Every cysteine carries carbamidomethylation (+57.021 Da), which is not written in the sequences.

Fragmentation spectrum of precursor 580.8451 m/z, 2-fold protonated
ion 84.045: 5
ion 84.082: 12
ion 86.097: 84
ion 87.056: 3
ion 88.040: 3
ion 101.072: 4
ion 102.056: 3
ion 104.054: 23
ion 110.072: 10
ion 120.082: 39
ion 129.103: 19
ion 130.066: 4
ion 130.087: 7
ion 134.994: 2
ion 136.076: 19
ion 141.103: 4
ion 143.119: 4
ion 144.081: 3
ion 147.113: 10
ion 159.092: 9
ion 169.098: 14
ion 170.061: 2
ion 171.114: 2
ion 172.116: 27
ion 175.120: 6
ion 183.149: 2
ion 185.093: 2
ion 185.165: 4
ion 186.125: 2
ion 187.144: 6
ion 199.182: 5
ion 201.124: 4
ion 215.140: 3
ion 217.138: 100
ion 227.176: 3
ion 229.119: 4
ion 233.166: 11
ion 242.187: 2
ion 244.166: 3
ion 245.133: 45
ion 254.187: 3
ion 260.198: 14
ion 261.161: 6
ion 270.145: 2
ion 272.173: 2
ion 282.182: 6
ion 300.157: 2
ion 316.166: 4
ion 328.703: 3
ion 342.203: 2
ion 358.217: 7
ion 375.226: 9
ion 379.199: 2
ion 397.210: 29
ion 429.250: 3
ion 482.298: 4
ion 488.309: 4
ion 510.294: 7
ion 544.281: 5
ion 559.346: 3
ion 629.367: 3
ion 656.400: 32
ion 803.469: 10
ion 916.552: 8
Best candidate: MIIFPAIDLK [very strong, 99%]
Modified residues: none
Precursor mass error: +7.0 ppm
Share of listed intensity explained: 78%
Bond coverage: 8 of 9
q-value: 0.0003
Taxon: Kuenenia stuttgartiensis
Observed mass: 1159.676 Da
Fragment annotation:
147.113  y1
260.198  y2
375.226  y3
488.309  y4
559.346  y5
656.400  y6
328.703  y6²⁺
803.469  y7
916.552  y8
245.133  b2
358.217  b3
129.103  y1-H2O
130.087  y1-NH3
242.187  y2-H2O
217.138  a2
141.103  int. PA-CO
169.098  int. PA
199.182  int. II-CO
201.124  int. ID-CO
227.176  int. II
229.119  int. ID
233.166  int. IF-CO
261.161  int. IF
282.182  int. PAI
300.157  int. AID
316.166  int. FPA
342.203  int. IDL
397.210  int. PAID
429.250  int. IFPA
510.294  int. PAIDL
84.082  imm K-NH3
86.097  imm L/I
88.040  imm D
104.054  imm M
120.082  imm F

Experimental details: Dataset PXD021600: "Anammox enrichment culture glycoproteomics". The study covers Candidatus Kuenenia stuttgartensis and Candidatus Brocadia sapporoensis. Sample conditions: material: enrichment culture biomass. Cleavage enzyme: trypsin. Measured on Q Exactive (HCD).